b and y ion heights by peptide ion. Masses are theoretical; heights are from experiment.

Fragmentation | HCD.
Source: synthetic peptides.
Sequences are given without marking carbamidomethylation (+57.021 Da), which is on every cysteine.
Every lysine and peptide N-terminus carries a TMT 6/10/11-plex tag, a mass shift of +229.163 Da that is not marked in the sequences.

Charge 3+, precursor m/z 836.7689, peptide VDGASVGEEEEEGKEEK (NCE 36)
[329.2386, 3799] "b1"
[376.2757, 3501] "y1"
[444.2656, 10000] "b2"
[496.3130, 700] "y4^2"
[501.2870, 1400] "b3"
[505.3183, 2300] "y2"
[524.8238, 5098] "y5^2"
[572.3242, 2600] "b4"
[589.3451, 2900] "y6^2"
[634.3609, 1899] "y3"
[653.8664, 2600] "y7^2"
[659.3562, 3101] "b5"
[718.3877, 1899] "y8^2"
[758.4246, 2400] "b6"
[782.9089, 2000] "y9^2"
[815.4460, 1300] "b7"
[847.4302, 600] "y10^2"
[875.9410, 2900] "y11^2"
[925.4752, 1300] "y12^2"
[937.9728, 1200] "b14^2"
[944.4886, 2100] "b8"
[968.9912, 1899] "y13^2"
[991.6188, 400] "y4"
[1002.4941, 1400] "b15^2"
[1004.5098, 700] "y14^2"
[1033.0205, 5698] "y15^2"
[1048.6403, 1801] "y5"
[1067.0154, 1600] "b16^2"
[1073.5312, 1500] "b9"
[1090.5339, 3000] "y16^2"
[1202.5739, 1300] "b10"
[1306.7255, 700] "y7"
[1331.6165, 1100] "b11"
[1435.7681, 500] "y8"
[1460.6591, 1200] "b12"
[1517.6804, 300] "b13"
[1564.8107, 300] "y9"
[1693.8533, 200] "y10"
[1750.8748, 700] "y11"
[1849.9431, 200] "y12"
[1936.9751, 100] "y13"

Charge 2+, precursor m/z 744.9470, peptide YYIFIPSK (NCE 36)
[376.2757, 1200] "y1"
[393.2336, 2500] "b1"
[556.2969, 3701] "b2"
[560.3605, 10000] "y3"
[669.3809, 3301] "b3"
[673.4446, 1400] "y4"
[816.4493, 6401] "b4"
[820.5130, 2000] "y5"
[929.5334, 3301] "b5"
[933.5970, 1000] "y6"
[1096.6604, 1000] "y7"

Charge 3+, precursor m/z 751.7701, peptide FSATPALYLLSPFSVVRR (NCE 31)
[175.1190, 4285] "y1"
[377.2386, 1428] "b1"
[430.7587, 4285] "y7^2"
[474.2747, 2856] "y8^2"
[636.3555, 4285] "b4"
[804.4453, 5713] "b6"
[809.4774, 1428] "y14^2"
[860.5101, 7144] "y7"
[917.5294, 10000] "b7"
[939.0358, 4285] "y17^2"
[947.5421, 4285] "y8"
[1040.0957, 5713] "b17^2"
[1060.6262, 2856] "y9"
[1080.5928, 4285] "b8"
[1193.6768, 2856] "b9"

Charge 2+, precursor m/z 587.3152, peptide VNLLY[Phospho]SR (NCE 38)
[175.1190, 8398] "y1"
[262.1510, 2100] "y2"
[329.2386, 6602] "b1"
[443.2816, 6401] "b2"
[505.1806, 2400] "y3"
[556.3656, 10000] "b3"
[618.2647, 2400] "y4"
[669.4497, 8901] "b4"
[731.3488, 2200] "y5"
[845.3917, 6099] "y6"
[912.4793, 2200] "b5"

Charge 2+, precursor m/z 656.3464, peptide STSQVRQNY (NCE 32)
[182.0812, 1100] "y1"
[296.1241, 1100] "y2"
[317.2022, 3401] "b1"
[418.2499, 1500] "b2"
[424.1827, 900] "y3"
[444.7587, 6201] "b6^2"
[505.2820, 2100] "b3"
[508.7880, 2200] "b7^2"
[565.8094, 7002] "b8^2"
[580.2838, 1400] "y4"
[633.3405, 10000] "b4"
[679.3522, 1600] "y5"
[732.4089, 7500] "b5"
[807.4108, 1000] "y6"
[888.5101, 1100] "b6"
[894.4428, 2200] "y7"
[995.4905, 3899] "y8"

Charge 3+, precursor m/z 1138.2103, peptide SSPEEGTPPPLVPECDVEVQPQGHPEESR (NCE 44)
[175.1190, 1899] "y1"
[262.1510, 3601] "y2"
[317.2022, 4500] "b1"
[391.1936, 1700] "y3"
[404.2343, 10000] "b2"
[501.2870, 500] "b3"
[520.2361, 400] "y4"
[617.2889, 6299] "y5"
[630.3297, 7798] "b4"
[754.3478, 1200] "y6"
[759.3722, 6401] "b5"
[811.3693, 1899] "y7"
[816.3937, 8198] "b6"
[917.4413, 7598] "b7"
[939.4279, 500] "y8"
[1014.4941, 700] "b8"
[1036.4806, 4900] "y9"
[1111.5469, 200] "b9"
[1164.5392, 600] "y10"
[1263.6077, 1200] "y11"
[1392.6503, 700] "y12"
[1491.7186, 1100] "y13"
[1766.7762, 400] "y15"
[1992.8716, 300] "y17"

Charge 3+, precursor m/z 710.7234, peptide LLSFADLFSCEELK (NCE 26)
[245.1835, 300] "y2^2"
[374.2261, 300] "y4^2"
[376.2757, 10000] "y1"
[454.2415, 1300] "y5^2"
[456.3383, 700] "b2"
[489.3598, 6499] "y2"
[497.7575, 800] "y6^2"
[543.3704, 500] "b3"
[571.2917, 500] "y7^2"
[618.4024, 5601] "y3"
[690.4388, 1000] "b4"
[747.4450, 3999] "y4"
[761.4759, 1000] "b5"
[876.5028, 7598] "b6"
[907.4756, 2900] "y5"
[989.5869, 9102] "b7"
[994.5077, 5200] "y6"
[1136.6553, 4299] "b8"
[1141.5760, 1100] "y7"
[1223.6874, 2300] "b9"

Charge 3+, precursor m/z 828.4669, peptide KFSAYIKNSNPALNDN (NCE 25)
[133.0608, 488] "y1"
[248.0877, 1098] "y2"
[294.2177, 244] "b1^2"
[362.1306, 2561] "y3"
[367.7519, 244] "b2^2"
[411.2679, 244] "b3^2"
[446.7865, 610] "b4^2"
[475.2147, 1342] "y4"
[528.3181, 976] "b5^2"
[546.2518, 122] "y5"
[584.8602, 1219] "b6^2"
[587.4281, 244] "b1"
[643.3046, 4392] "y6"
[757.3475, 366] "y7"
[763.4891, 1952] "b7^2"
[820.5106, 1464] "b8^2"
[821.5286, 244] "b3"
[844.3795, 122] "y8"
[864.0266, 1464] "b9^2"
[921.0480, 10000] "b10^2"
[958.4225, 244] "y9"
[969.5745, 244] "b11^2"
[1005.0930, 3416] "b12^2"
[1061.6350, 3782] "b13^2"
[1118.6565, 610] "b14^2"
[1176.1699, 244] "b15^2"

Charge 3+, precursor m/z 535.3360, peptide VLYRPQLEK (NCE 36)
[329.2386, 6045] "b1"
[376.2757, 6162] "y1"
[381.2472, 6279] "b4^2"
[422.2605, 3604] "y5^2"
[429.7736, 349] "b5^2"
[442.3227, 9185] "b2"
[493.8029, 814] "b6^2"
[500.3111, 581] "y6^2"
[505.3183, 8838] "y2"
[550.3449, 465] "b7^2"
[581.8427, 2209] "y7^2"
[605.3860, 4883] "b3"
[614.8662, 2209] "b8^2"
[618.4024, 7905] "y3"
[638.3848, 8140] "y8^2"
[746.4610, 1860] "y4"
[761.4871, 698] "b4"
[843.5137, 10000] "y5"
[858.5399, 349] "b5"
[986.5984, 233] "b6"
[1099.6825, 349] "b7"
[1228.7251, 233] "b8"

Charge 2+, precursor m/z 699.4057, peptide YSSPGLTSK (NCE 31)
[376.2757, 2000] "y1"
[393.2336, 4600] "b1"
[416.2605, 700] "y6^2"
[459.7765, 200] "y7^2"
[463.3078, 2200] "y2"
[480.2656, 3701] "b2"
[564.3555, 2800] "y3"
[567.2976, 7598] "b3"
[721.3718, 800] "b5"
[734.4610, 1000] "y5"
[831.5137, 10000] "y6"
[834.4559, 1700] "b6"
[918.5458, 3401] "y7"
[935.5035, 1400] "b7"
[1005.5778, 5601] "y8"
[1022.5356, 1000] "b8"

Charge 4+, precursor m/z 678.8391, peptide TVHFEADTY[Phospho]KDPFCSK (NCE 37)
[284.1762, 9902] "b3^2"
[312.1729, 700] "y3^2"
[331.2179, 1899] "b1"
[357.7104, 3601] "b4^2"
[376.2757, 7202] "y1"
[422.2318, 8101] "b5^2"
[430.2863, 8999] "b2"
[434.2334, 1100] "y5^2"
[457.7503, 2500] "b6^2"
[463.3078, 5098] "y2"
[515.2638, 2700] "b7^2"
[567.3452, 10000] "b3"
[615.9657, 3601] "b11^3"
[623.3384, 6699] "y3"
[670.3759, 1899] "y7^2"
[770.4068, 1500] "y4"
[791.8907, 1200] "y8^2"
[842.4146, 2500] "y9^2"
[843.4562, 1801] "b5"
[867.4596, 7900] "y5"
[899.9280, 1600] "y10^2"
[923.4449, 1000] "b11^2"
[935.4465, 1600] "y11^2"
[982.4865, 1200] "y6"
[1029.5203, 700] "b7"

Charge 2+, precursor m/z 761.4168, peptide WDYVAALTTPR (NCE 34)
[175.1190, 1400] "y1"
[272.1717, 2500] "y2"
[373.2194, 800] "y3"
[416.2495, 3000] "b1"
[474.2671, 600] "y4"
[531.2765, 10000] "b2"
[587.3511, 600] "y5"
[658.3882, 1100] "y6"
[694.3398, 2800] "b3"
[729.4254, 2800] "y7"
[793.4082, 3401] "b4"
[828.4938, 1400] "y8"
[864.4453, 3201] "b5"
[935.4824, 3999] "b6"
[991.5571, 5200] "y9"
[1048.5665, 1600] "b7"
[1106.5841, 2900] "y10"
[1149.6141, 700] "b8"
[1250.6619, 300] "b9"

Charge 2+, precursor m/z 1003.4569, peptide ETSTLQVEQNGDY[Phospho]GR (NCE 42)
[175.1190, 4199] "y1"
[232.1404, 1500] "y2"
[359.2128, 8101] "b1"
[460.2605, 3799] "b2"
[475.1701, 10000] "y3"
[547.2925, 3701] "b3"
[590.1970, 700] "y4"
[647.2185, 2100] "y5"
[648.3402, 6499] "b4"
[761.2614, 1100] "y6"
[761.4243, 3999] "b5"
[889.4828, 5298] "b6"
[988.5513, 1300] "b7"
[1018.3626, 300] "y8"
[1245.6525, 300] "b9"
[1358.5736, 300] "y11"
[1531.7438, 200] "b12"
[1647.7010, 200] "y14"
[1831.7949, 200] "b14"

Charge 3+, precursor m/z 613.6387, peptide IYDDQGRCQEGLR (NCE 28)
[175.1190, 3601] "y1"
[288.2030, 200] "y2"
[343.2543, 1801] "b1"
[345.2245, 2500] "y3"
[381.6818, 200] "y6^2"
[459.7323, 200] "y7^2"
[474.2671, 900] "y4"
[488.2431, 400] "y8^2"
[506.3176, 900] "b2"
[539.2800, 500] "b7^2"
[552.2723, 10000] "y9^2"
[602.3256, 800] "y5"
[609.7858, 3301] "y10^2"
[619.2953, 300] "b8^2"
[621.3445, 3401] "b3"
[667.2993, 300] "y11^2"
[683.3246, 600] "b9^2"
[736.3715, 6099] "b4"
[747.8459, 1200] "b10^2"
[748.8310, 1400] "y12^2"
[762.3563, 2200] "y6"
[776.3566, 2000] "b11^2"
[832.8986, 1400] "b12^2"
[864.4301, 400] "b5"
[921.4515, 400] "b6"